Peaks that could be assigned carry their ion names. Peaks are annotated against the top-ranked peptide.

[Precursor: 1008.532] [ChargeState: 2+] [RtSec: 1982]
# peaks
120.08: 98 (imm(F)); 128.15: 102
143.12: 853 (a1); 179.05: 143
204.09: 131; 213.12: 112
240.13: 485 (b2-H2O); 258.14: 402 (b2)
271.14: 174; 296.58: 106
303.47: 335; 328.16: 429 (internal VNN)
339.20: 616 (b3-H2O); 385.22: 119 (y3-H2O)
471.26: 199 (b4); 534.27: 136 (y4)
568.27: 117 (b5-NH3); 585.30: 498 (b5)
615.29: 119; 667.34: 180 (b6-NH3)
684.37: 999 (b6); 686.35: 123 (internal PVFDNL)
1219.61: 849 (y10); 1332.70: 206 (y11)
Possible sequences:
  (cam)-ISVNNVLPVFDNLMQQK, very low, 35%
Observed mass: 2015.049 Da

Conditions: Biological source: Homo sapiens. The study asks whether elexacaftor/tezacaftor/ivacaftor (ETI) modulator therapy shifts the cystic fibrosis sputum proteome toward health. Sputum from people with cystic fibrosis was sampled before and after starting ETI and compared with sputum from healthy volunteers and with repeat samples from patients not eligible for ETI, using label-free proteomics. The sample: material: sputum. The proteins were cleaved with trypsin. Instrument | Q Exactive HF.